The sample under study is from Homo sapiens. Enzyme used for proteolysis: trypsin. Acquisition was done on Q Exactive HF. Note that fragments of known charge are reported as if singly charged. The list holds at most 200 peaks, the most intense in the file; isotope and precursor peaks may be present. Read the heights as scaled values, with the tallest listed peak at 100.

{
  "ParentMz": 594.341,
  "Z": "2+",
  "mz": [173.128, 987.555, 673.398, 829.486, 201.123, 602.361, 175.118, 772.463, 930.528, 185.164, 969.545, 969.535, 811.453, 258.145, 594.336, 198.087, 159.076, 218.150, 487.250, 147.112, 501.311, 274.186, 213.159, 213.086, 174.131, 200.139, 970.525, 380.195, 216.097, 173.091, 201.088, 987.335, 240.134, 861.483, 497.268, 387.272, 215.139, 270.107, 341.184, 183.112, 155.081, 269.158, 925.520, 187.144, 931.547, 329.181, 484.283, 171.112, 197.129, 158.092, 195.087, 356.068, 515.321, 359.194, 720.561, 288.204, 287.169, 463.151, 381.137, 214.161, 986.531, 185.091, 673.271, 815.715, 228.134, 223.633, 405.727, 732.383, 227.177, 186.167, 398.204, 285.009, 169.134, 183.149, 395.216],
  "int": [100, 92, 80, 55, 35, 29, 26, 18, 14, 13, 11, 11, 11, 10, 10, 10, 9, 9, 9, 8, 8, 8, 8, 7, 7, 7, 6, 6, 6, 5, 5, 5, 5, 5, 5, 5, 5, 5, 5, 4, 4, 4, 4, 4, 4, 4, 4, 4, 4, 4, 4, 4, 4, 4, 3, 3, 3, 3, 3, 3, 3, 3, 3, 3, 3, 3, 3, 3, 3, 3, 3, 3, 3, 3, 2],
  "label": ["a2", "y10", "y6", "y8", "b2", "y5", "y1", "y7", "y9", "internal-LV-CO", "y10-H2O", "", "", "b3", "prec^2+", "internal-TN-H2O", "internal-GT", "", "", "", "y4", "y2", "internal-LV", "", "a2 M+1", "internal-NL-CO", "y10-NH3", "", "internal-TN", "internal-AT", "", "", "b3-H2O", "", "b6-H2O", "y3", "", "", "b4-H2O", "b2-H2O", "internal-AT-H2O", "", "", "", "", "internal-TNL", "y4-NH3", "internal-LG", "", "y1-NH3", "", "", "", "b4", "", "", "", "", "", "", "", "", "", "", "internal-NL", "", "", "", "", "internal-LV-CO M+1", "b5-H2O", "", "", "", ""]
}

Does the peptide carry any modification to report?
No modifications to list.

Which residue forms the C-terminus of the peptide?
R, arginine.

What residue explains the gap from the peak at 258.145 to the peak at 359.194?
For a gap of 101.049, the match is threonine (T), with residue mass 101.048.

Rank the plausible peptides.
  SLGTGVATNLVR (near certain)

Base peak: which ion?
It is a2 at m/z 173.128: the first 2 residues (SL), charge 1+, minus CO.

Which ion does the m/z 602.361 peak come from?
What appears at m/z 602.361 is y5, namely the last 5 residues (TNLVR), charge 1+.

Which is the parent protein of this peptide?
Lysophosphatidylserine lipase ABHD12 (ABHD12, Q8N2K0), residues 246 to 257.